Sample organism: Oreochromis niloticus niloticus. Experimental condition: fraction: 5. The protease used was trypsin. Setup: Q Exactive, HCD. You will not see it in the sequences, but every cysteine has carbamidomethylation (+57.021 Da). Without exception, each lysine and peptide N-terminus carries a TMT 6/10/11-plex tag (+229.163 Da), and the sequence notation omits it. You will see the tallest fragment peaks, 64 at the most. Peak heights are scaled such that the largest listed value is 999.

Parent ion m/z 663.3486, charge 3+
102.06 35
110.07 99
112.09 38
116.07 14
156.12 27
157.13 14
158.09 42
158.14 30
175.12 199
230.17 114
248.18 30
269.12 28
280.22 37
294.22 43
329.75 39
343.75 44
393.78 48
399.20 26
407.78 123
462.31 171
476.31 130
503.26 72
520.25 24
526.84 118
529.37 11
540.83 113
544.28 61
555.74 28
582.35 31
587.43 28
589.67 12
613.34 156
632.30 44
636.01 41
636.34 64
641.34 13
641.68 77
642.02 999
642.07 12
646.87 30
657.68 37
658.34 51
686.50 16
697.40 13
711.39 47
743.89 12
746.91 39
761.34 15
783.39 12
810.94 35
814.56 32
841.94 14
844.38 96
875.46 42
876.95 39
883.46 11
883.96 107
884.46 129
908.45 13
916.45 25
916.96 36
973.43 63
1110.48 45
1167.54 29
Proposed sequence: KVQHEM(+15.99)EEAQER (99%)
Intensity explained: 57%
Backbone bonds with an ion: 9 of 11
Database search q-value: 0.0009
Precursor neutral mass: 1987.024 Da
Fragment matches:
  102.06 immonium E
  110.07 immonium H
  112.09 immonium R-NH3
  158.09 y1-NH3
  175.12 y1
  230.17 tag ion
  294.22 b1 2+
  343.75 b2 2+
  407.78 b3 2+
  476.31 b4 2+
  503.26 y4
  540.83 b5 2+
  587.43 b1
  632.30 y5
  642.02 p-CH4SO 3+
  657.68 p-NH3 3+
  686.50 b2
  761.34 y6
  814.56 b3
  844.38 y7-CH4SO
  973.43 y8-CH4SO
  1110.48 y9-CH4SO